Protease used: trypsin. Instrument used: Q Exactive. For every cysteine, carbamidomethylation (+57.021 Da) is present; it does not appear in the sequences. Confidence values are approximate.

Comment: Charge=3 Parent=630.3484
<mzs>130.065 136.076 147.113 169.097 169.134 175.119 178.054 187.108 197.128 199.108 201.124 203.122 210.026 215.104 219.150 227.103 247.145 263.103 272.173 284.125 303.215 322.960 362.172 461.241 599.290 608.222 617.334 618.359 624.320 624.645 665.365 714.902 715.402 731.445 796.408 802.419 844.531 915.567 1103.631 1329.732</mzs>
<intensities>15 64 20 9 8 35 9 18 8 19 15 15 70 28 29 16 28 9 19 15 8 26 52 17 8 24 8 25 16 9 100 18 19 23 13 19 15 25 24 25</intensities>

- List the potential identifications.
  VDFVVPEGMALISIDRK
Conf.: good, 90%

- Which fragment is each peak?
  * 147.113 = y1
* 303.215 = y2
* 618.359 = y5
* 731.445 = y6
* 844.531 = y7
* 915.567 = y8
* 1103.631 = y10
* 1329.732 = y12
* 665.365 = y12^2
* 714.902 = y13^2
* 215.104 = b2
* 362.172 = b3
* 461.241 = b4
* 187.108 = a2
* 169.134 = int. VP-CO
* 197.128 = int. VP
* 199.108 = int. PE-CO
* 201.124 = int. IS
* 219.150 = int. FV-CO
* 227.103 = int. PE
* 247.145 = int. FV
* 263.103 = int. DF
* 284.125 = int. PEG
* 599.290 = int. PEGMAL
* 715.402 = y13^2 13C

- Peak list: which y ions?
  y1, y2, y5, y6, y7, y8, y10, y12 and y13.

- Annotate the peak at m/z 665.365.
  m/z 665.365 is due to y12^2, that is, the last 12 residues (PEGMALISIDRK), charge 2+.

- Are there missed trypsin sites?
  Uncut after R16; total 1.

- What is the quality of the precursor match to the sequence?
  The calculated m/z comes out at 630.3449, for an error of +5.6 ppm.